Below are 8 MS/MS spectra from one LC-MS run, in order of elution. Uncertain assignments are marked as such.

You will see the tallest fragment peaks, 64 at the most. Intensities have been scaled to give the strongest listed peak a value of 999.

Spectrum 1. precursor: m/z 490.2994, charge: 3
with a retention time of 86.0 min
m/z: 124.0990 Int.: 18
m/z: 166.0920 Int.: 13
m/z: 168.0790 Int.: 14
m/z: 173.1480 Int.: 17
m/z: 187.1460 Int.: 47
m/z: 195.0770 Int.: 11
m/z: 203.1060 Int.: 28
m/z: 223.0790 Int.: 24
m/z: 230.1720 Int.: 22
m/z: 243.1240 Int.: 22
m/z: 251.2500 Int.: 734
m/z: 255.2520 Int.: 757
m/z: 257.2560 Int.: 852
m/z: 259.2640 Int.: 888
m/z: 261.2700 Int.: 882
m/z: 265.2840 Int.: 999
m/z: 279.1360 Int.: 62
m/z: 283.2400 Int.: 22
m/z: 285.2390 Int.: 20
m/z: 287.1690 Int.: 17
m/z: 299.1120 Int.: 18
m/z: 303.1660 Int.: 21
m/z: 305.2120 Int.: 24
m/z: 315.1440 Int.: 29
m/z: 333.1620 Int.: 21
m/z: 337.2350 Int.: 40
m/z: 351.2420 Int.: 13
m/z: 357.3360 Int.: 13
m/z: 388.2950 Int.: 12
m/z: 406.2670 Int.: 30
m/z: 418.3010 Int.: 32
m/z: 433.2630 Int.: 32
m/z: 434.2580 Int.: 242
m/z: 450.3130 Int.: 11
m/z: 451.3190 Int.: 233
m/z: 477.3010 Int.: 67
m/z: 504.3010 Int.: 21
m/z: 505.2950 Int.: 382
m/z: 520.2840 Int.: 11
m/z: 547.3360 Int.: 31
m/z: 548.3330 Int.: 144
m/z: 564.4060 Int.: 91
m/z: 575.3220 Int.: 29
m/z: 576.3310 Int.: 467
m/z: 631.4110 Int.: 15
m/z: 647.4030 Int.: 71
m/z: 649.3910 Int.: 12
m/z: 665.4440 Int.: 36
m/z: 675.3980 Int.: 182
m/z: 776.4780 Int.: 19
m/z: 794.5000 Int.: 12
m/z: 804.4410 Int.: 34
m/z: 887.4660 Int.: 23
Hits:
1) [TMTpro]-EAAVETLK[TMTpro] | 99%
Peaks accounted for:
451.3190 → y1
564.4060 → y2
665.4440 → y3
794.5000 → y4
434.2580 → b1
505.2950 → b2
576.3310 → b3
675.3980 → b4
804.4410 → b5
776.4780 → y4-H2O
887.4660 → b6-H2O
406.2670 → a1
477.3010 → a2
548.3330 → a3
647.4030 → a4
305.2120 → cleaved tag

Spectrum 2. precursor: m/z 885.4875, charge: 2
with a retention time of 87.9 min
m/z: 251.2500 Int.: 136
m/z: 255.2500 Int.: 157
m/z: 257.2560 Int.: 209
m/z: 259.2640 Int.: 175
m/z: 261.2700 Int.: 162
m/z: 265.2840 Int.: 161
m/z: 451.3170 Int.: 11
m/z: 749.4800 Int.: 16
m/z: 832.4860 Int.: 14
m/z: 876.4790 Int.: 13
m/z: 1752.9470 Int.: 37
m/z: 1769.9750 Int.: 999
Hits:
1) [TMTpro]-VC[Carbamidomethyl]VNEDGIQK[TMTpro] | 60%
2) none of these | 40%
Peaks accounted for:
451.3170 → y1
749.4800 → y4
876.4790 → prec-H2O²⁺
1769.9750 → prec

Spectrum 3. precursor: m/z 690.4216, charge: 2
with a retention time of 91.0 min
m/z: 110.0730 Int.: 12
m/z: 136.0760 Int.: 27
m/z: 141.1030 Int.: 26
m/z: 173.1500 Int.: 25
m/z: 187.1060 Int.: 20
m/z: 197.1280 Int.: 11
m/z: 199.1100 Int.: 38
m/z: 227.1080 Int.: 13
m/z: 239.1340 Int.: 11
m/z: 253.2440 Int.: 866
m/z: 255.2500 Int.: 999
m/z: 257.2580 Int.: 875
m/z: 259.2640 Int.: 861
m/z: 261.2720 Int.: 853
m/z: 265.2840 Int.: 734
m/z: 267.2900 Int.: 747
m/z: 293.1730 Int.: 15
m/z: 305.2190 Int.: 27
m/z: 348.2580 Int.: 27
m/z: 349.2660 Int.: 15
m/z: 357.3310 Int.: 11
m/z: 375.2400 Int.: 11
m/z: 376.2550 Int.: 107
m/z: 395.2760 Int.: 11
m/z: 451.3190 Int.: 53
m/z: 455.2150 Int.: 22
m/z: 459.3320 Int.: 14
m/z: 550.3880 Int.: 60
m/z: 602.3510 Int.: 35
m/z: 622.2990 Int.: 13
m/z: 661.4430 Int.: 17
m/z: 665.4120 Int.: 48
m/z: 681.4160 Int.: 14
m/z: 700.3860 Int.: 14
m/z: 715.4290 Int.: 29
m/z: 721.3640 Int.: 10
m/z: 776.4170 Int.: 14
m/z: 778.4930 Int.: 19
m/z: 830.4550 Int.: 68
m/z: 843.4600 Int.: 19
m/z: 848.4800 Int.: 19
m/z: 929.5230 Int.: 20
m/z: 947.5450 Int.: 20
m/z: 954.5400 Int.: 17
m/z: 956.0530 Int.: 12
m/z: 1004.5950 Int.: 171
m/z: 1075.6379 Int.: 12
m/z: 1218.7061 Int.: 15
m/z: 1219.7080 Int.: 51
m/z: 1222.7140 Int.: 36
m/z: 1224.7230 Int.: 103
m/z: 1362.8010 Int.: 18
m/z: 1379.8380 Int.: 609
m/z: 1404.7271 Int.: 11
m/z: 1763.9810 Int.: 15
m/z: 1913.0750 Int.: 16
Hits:
1) [TMTpro]-APELDVK[TMTpro] | 90%
Peaks accounted for:
451.3190 → y1
550.3880 → y2
665.4120 → y3
778.4930 → y4
1004.5950 → y6
376.2550 → b1
602.3510 → b3
715.4290 → b4
830.4550 → b5
929.5230 → b6
348.2580 → a1
681.4160 → prec-H2O²⁺
1379.8380 → prec

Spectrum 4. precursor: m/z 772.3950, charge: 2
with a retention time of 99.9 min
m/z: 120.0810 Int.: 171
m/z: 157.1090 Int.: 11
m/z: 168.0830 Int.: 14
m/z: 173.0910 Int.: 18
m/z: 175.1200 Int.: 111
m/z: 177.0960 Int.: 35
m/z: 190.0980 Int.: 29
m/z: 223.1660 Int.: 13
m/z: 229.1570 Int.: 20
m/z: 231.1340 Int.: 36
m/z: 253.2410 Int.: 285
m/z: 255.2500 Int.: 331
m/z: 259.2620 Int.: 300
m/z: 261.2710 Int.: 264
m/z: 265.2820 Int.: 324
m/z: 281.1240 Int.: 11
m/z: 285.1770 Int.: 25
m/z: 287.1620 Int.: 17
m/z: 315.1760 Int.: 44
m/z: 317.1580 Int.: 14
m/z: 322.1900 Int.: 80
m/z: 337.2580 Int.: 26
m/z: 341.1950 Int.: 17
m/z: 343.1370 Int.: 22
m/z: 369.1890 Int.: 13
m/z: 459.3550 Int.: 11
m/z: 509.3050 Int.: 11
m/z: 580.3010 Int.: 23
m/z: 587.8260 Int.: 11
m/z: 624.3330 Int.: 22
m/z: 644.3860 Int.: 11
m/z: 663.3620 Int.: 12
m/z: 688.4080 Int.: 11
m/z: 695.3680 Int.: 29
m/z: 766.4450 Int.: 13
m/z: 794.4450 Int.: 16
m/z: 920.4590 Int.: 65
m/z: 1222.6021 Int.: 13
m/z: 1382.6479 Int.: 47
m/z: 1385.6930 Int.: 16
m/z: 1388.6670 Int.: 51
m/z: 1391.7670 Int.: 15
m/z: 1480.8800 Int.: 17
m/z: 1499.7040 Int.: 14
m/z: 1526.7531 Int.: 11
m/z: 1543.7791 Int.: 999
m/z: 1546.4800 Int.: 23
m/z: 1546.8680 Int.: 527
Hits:
1) [TMTpro]-GFDAVGNAADFR | 90%
Peaks accounted for:
175.1200 → y1
322.1900 → y2
920.4590 → y9
509.3050 → b2
624.3330 → b3
695.3680 → b4
794.4450 → b5
1222.6021 → b10
157.1090 → y1-H2O
766.4450 → a5
1543.7791 → prec
120.0810 → Imm-F

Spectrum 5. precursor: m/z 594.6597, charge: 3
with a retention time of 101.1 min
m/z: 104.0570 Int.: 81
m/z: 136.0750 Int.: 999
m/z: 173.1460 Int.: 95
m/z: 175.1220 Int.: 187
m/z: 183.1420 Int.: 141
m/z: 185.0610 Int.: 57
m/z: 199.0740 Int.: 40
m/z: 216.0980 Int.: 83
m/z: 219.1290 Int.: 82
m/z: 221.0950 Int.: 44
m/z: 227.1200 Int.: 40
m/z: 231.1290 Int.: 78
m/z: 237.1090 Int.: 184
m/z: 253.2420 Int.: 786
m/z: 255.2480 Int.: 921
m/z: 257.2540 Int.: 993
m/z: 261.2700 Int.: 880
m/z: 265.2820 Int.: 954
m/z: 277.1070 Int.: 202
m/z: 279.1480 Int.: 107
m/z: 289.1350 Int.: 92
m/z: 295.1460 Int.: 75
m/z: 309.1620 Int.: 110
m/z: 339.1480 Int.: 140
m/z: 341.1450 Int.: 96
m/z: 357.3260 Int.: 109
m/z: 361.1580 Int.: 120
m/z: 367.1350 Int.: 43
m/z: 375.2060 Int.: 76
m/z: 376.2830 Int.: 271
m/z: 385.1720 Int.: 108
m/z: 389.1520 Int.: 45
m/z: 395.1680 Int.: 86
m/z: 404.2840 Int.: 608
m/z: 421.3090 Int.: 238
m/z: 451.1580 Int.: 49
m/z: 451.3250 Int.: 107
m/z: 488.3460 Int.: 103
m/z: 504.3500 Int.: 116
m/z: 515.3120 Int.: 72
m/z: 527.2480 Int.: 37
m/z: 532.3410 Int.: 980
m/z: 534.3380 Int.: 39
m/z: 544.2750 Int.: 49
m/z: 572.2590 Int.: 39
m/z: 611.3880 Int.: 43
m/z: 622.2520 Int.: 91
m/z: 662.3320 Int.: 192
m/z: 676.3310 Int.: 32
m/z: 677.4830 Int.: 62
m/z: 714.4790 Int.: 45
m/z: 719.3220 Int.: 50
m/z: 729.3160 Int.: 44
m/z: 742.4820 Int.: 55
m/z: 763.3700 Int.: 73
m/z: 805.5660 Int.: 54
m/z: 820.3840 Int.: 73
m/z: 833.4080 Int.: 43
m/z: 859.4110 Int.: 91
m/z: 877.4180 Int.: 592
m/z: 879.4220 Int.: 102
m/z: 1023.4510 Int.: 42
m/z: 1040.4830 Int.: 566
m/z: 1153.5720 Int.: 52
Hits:
1) [TMTpro]-VQPIYGGTNEIMR | 99%
Peaks accounted for:
175.1220 → y1
662.3320 → y5
763.3700 → y6
820.3840 → y7
877.4180 → y8
1040.4830 → y9
1153.5720 → y10
404.2840 → b1
532.3410 → b2
742.4820 → b4
289.1350 → y2-NH3
859.4110 → y8-H2O
1023.4510 → y9-NH3
515.3120 → b2-NH3
611.3880 → b3-H2O
376.2830 → a1
504.3500 → a2
216.0980 → internal-GGT
136.0750 → Imm-Y

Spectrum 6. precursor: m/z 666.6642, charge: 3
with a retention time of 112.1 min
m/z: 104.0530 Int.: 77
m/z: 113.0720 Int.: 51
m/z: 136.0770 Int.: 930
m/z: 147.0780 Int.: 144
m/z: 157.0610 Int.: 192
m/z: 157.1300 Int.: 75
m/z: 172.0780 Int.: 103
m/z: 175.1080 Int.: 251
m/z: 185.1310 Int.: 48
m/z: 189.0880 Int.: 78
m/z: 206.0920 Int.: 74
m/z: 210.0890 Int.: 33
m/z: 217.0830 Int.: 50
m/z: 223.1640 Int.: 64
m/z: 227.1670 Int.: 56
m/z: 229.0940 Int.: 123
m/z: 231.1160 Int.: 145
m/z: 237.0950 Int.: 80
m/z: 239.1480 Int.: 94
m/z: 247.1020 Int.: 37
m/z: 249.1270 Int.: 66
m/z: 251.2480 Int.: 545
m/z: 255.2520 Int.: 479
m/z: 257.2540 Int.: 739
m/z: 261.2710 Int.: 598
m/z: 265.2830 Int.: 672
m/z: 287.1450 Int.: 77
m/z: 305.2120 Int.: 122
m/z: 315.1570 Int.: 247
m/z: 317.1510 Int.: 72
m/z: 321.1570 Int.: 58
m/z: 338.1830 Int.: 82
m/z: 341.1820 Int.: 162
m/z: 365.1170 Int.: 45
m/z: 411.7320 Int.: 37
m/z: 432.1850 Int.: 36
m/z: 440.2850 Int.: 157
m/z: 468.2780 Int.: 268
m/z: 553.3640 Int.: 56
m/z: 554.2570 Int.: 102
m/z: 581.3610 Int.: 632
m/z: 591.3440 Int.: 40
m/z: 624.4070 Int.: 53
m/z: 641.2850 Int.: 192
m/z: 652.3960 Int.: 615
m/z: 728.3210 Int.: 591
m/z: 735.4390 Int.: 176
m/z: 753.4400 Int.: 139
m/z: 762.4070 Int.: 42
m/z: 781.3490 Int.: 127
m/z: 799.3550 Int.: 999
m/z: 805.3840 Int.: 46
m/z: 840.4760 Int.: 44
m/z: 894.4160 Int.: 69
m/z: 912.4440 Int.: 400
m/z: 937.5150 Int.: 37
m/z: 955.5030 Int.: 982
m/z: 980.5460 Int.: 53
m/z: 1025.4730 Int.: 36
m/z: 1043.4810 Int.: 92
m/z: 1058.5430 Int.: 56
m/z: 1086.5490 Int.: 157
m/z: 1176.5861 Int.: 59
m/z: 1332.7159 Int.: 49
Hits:
1) [TMTpro]-YLATSDMLASSSEYR | 99%
Peaks accounted for:
338.1830 → y2
554.2570 → y4
641.2850 → y5
728.3210 → y6
799.3550 → y7
912.4440 → y8
1043.4810 → y9
468.2780 → b1
581.3610 → b2
652.3960 → b3
753.4400 → b4
840.4760 → b5
955.5030 → b6
1086.5490 → b7
321.1570 → y2-NH3
781.3490 → y7-H2O
1025.4730 → y9-H2O
735.4390 → b4-H2O
440.2850 → a1
553.3640 → a2
624.4070 → a3
1058.5430 → a7
189.0880 → internal-TS
217.0830 → internal-SE
104.0530 → Imm-M
136.0770 → Imm-Y
305.2120 → cleaved tag

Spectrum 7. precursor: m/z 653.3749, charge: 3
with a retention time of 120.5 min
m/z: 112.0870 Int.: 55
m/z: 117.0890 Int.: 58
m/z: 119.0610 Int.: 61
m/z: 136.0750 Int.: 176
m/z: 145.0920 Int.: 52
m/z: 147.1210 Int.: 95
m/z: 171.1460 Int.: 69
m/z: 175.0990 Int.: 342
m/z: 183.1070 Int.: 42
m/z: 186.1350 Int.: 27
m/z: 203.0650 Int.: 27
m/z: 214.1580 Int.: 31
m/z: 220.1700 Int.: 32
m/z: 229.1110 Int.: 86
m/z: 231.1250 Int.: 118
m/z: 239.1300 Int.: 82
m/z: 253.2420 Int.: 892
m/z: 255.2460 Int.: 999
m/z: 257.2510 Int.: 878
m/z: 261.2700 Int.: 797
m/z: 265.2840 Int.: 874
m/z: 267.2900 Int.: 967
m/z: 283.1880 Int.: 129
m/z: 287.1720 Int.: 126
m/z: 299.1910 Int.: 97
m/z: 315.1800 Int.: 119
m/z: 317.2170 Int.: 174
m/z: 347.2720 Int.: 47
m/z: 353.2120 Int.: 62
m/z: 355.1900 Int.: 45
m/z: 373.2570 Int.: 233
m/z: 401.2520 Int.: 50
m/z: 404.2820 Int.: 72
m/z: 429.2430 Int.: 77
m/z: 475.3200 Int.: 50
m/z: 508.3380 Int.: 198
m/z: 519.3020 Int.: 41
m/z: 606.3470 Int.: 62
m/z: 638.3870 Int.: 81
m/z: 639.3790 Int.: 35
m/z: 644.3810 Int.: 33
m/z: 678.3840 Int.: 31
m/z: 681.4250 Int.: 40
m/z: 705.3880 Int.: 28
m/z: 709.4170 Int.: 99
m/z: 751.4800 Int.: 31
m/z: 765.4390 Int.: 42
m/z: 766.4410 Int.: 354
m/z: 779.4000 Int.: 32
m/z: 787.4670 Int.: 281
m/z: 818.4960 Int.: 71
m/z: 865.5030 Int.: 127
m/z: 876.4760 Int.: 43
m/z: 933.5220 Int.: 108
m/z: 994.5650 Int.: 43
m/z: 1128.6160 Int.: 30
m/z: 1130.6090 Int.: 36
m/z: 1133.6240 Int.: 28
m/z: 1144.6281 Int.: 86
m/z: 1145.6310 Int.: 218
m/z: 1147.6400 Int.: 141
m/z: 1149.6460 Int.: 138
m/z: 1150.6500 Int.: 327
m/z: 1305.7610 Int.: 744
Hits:
1) [TMTpro]-VAYAGVEVDELGK[TMTpro] | 90%
Peaks accounted for:
508.3380 → y2
404.2820 → b1
475.3200 → b2
638.3870 → b3
709.4170 → b4
766.4410 → b5
865.5030 → b6
994.5650 → b7
681.4250 → a4
136.0750 → Imm-Y

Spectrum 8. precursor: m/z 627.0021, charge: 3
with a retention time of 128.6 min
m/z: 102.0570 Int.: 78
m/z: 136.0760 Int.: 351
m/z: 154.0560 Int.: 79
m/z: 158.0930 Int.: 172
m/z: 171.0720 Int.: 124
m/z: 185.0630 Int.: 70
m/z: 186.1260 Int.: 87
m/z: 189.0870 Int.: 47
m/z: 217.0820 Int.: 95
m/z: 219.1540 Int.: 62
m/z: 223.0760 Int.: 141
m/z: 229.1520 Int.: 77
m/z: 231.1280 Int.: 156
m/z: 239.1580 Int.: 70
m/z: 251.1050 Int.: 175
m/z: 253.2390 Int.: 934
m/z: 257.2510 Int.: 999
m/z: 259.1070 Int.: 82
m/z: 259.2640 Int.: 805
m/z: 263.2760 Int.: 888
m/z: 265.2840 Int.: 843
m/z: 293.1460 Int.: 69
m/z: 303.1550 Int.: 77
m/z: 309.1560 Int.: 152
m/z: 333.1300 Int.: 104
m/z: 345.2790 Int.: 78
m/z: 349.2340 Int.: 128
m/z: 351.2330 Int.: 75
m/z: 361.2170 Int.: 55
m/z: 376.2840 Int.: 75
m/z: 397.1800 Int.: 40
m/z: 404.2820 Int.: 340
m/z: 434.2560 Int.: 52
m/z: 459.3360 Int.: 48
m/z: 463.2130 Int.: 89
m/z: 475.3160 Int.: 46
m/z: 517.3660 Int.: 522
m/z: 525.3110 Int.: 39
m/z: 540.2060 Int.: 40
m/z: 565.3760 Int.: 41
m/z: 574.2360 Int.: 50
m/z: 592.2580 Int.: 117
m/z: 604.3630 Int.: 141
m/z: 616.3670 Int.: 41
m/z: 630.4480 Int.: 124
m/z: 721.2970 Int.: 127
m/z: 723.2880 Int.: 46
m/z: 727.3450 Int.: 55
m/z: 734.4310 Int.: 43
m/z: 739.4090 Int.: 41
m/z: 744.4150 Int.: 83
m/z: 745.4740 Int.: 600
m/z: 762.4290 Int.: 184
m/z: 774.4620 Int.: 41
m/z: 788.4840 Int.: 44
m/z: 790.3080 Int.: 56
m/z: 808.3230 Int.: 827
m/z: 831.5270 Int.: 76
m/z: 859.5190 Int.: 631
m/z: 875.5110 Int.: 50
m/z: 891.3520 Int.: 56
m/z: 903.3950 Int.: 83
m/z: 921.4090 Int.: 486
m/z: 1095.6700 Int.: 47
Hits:
1) [TMTpro]-VLLDNVLSEEQC[Carbamidomethyl]R | 99%
Peaks accounted for:
463.2130 → y3
592.2580 → y4
721.2970 → y5
808.3230 → y6
921.4090 → y7
404.2820 → b1
517.3660 → b2
630.4480 → b3
745.4740 → b4
859.5190 → b5
158.0930 → y1-NH3
574.2360 → y4-H2O
790.3080 → y6-H2O
903.3950 → y7-H2O
376.2840 → a1
831.5270 → a5

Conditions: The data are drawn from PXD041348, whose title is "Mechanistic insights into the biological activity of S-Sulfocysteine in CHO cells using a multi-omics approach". This one is from Cricetulus griseus. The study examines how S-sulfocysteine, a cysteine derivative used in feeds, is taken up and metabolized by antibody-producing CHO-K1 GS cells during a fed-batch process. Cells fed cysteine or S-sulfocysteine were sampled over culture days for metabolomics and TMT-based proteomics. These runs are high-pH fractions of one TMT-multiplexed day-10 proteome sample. Sample conditions: run type: fraction series; strain: CHO-K1 GS; material: cells; extract: tryptic peptides, high pH reversed-phase fraction; fraction: fraction 2. The protein sample was treated with trypsin for digestion. Recorded on timsTOF Pro.